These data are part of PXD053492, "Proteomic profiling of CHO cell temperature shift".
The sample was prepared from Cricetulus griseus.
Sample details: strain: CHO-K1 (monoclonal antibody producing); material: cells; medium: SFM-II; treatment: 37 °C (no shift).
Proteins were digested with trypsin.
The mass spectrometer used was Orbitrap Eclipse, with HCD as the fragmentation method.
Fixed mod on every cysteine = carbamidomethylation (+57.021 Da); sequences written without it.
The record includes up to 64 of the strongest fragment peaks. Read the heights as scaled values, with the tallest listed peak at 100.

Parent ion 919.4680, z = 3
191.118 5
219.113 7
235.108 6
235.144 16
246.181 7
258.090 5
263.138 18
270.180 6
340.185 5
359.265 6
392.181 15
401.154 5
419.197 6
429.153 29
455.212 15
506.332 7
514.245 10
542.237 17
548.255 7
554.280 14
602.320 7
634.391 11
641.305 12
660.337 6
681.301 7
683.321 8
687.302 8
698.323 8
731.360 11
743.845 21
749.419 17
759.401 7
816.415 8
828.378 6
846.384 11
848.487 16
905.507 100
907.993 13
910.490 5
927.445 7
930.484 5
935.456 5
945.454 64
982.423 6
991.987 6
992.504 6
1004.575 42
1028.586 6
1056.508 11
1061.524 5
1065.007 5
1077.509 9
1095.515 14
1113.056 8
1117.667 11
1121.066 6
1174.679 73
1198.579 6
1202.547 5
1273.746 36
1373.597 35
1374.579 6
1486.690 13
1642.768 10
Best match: ITGM(+15.99)LLEIDNSELLHMLESPESLR (fairly confident, 90%)
PTMs: oxidation on M4
Molecular formula: C118H198N30O41S2
Calculated mass: 2755.3772 Da
Precursor error: +1.8 ppm
Explained intensity: 6%
Stretches of unproven order: I1-M4, D9-L14, L17-R24
Peak identities:
191.118 5 ?
219.113 7 ?
235.108 6 ?
235.144 16 ?
246.181 7 ?
258.090 5 ?
263.138 18 ?
270.180 6 ?
340.185 5 ?
359.265 6 ?
392.181 15 ?
401.154 5 ?
419.197 6 b4
429.153 29 ?
455.212 15 ?
506.332 7 ?
514.245 10 ?
542.237 17 ?
548.255 7 ?
554.280 14 ?
602.320 7 ?
634.391 11 ?
641.305 12 ?
660.337 6 ?
681.301 7 ?
683.321 8 ?
687.302 8 ?
698.323 8 ?
731.360 11 ?
743.845 21 ?
749.419 17 ?
759.401 7 ?
816.415 8 ?
828.378 6 ?
846.384 11 ?
848.487 16 ?
905.507 100 ?
907.993 13 ?
910.490 5 ?
927.445 7 ?
930.484 5 y8
935.456 5 y16 2+
945.454 64 ?
982.423 6 ?
991.987 6 y17 2+
992.504 6 ?
1004.575 42 ?
1028.586 6 ?
1056.508 11 y18 2+
1061.524 5 y9
1065.007 5 ?
1077.509 9 ?
1095.515 14 ?
1113.056 8 y19 2+
1117.667 11 ?
1121.066 6 ?
1174.679 73 ?
1198.579 6 y10
1202.547 5 ?
1273.746 36 ?
1373.597 35 ?
1374.579 6 ?
1486.690 13 ?
1642.768 10 ?